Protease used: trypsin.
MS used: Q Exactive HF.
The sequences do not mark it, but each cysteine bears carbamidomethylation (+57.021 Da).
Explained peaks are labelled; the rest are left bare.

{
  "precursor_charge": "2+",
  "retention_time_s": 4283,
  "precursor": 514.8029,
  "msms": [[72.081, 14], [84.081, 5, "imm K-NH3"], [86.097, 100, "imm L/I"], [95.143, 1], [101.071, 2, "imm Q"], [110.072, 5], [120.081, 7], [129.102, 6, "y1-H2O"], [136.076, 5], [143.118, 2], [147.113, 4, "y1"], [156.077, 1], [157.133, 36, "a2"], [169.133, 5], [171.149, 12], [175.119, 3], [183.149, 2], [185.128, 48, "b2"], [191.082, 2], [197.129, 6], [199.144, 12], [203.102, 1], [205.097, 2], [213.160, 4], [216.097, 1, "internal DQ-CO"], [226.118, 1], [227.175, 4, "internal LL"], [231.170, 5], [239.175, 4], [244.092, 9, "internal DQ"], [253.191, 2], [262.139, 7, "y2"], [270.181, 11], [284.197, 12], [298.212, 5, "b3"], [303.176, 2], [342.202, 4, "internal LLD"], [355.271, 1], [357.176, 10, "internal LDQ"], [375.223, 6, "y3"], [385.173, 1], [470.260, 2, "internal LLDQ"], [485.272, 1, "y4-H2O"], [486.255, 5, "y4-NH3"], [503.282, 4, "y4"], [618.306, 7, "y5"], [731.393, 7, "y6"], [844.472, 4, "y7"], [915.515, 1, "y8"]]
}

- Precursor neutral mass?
  Using (m/z − 1.00728) × 2, the mass is 1027.591 Da.

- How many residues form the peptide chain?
  Its length is 9 residues.

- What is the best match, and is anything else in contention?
  IALLDQLDK, 0.99

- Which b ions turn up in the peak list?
  b2 and b3.

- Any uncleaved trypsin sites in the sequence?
  No.